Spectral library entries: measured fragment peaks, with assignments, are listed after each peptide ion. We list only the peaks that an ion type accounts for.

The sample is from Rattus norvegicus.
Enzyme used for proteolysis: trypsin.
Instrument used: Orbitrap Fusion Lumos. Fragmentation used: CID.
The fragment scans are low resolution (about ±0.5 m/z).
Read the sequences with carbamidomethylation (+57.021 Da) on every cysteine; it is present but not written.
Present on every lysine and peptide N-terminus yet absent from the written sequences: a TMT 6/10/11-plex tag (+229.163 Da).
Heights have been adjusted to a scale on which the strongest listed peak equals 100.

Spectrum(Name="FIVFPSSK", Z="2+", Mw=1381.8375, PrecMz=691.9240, peakList=[
    (376.27, 17, "y(1)"),
    (377.22, 29, "b(1)"),
    (490.36, 56, "b(2)"),
    (589.33, 60, "b(3)"),
    (647.35, 100, "y(4)"),
    (648.20, 13, "y(4)+i"),
    (682.82, 42, "precursor-H2O^2"),
    (718.39, 11, "b(4)-H2O"),
    (736.39, 67, "b(4)"),
    (794.36, 64, "y(5)"),
    (795.53, 12, "y(5)+i"),
    (805.43, 13, "a(5)"),
    (893.49, 42, "y(6)"),
    (1006.59, 28, "y(7)")
])
Est. probability: 98%

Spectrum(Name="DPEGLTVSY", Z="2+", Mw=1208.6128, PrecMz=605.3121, peakList=[
    (182.08, 3, "y(1)"),
    (269.12, 45, "y(2)"),
    (368.15, 7, "y(3)"),
    (469.22, 21, "y(4)"),
    (470.39, 3, "y(4)+i"),
    (571.30, 3, "b(3)"),
    (596.23, 31, "precursor-H2O^2"),
    (741.38, 34, "b(5)"),
    (824.44, 8, "b(6)-H2O"),
    (842.43, 16, "b(6)"),
    (941.53, 100, "b(7)"),
    (942.39, 5, "b(7)+i"),
    (1010.54, 3, "b(8)-H2O"),
    (1028.56, 7, "b(8)")
])
Est. probability: 99%

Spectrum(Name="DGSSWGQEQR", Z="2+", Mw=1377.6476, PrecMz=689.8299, peakList=[
    (303.23, 44, "y(2)"),
    (345.13, 39, "b(1)"),
    (489.27, 17, "b(3)"),
    (558.22, 8, "b(4)-H2O"),
    (560.29, 50, "y(4)"),
    (576.26, 32, "b(4)"),
    (680.70, 77, "precursor-H2O^2"),
    (734.30, 12, "a(5)"),
    (762.40, 22, "b(5)"),
    (803.36, 8, "y(6)"),
    (819.32, 18, "b(6)"),
    (890.30, 13, "y(7)"),
    (947.38, 36, "b(7)"),
    (1034.44, 75, "y(9)"),
    (1048.45, 13, "a(8)"),
    (1076.48, 100, "b(8)"),
    (1077.33, 8, "b(8)+i"),
    (1204.50, 23, "b(9)")
])
Est. probability: 99%

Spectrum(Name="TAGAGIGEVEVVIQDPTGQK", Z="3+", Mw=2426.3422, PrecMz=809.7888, peakList=[
    (376.25, 16, "y(1)"),
    (380.19, 11, "y(5)^2"),
    (501.86, 13, "y(7)^2"),
    (504.29, 8, "y(2)"),
    (558.05, 32, "b(10)^2"),
    (561.26, 11, "y(3)"),
    (607.51, 83, "b(11)^2"),
    (656.87, 96, "b(12)^2"),
    (657.49, 69, "y(10)^2"),
    (713.58, 100, "b(13)^2"),
    (741.39, 6, "y(5)-H2O"),
    (759.44, 82, "y(5)"),
    (760.46, 26, "y(5)+i"),
    (835.26, 20, "b(15)^2"),
    (856.51, 10, "y(6)-H2O"),
    (874.45, 74, "y(6)"),
    (875.46, 26, "y(6)+i"),
    (883.52, 6, "b(16)^2"),
    (886.45, 8, "b(8)"),
    (985.58, 16, "b(9)"),
    (1002.55, 25, "y(7)"),
    (1003.48, 9, "y(7)+i"),
    (1026.76, 10, "b(19)^2"),
    (1114.56, 11, "b(10)"),
    (1115.66, 18, "y(8)"),
    (1116.66, 6, "y(8)+i"),
    (1213.70, 20, "b(11)"),
    (1312.75, 19, "b(12)"),
    (1425.82, 7, "b(13)"),
    (1668.93, 6, "b(15)"),
    (1670.01, 7, "b(15)+i")
])
Est. probability: 99%

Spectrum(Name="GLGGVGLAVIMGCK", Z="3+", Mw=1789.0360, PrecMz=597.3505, peakList=[
    (376.21, 12, "y(1)"),
    (427.82, 11, "b(8)^2"),
    (477.45, 40, "b(9)^2"),
    (534.03, 100, "b(10)^2"),
    (536.29, 19, "y(2)"),
    (537.46, 6, "y(2)+i"),
    (561.27, 11, "y(8)^2"),
    (588.84, 34, "y(9)^2"),
    (593.27, 25, "y(3)"),
    (628.07, 30, "b(12)^2"),
    (667.58, 8, "y(11)^2"),
    (695.96, 6, "y(12)^2"),
    (724.37, 10, "y(4)"),
    (953.56, 11, "b(9)"),
    (954.48, 6, "b(9)+i")
])
Est. probability: 99%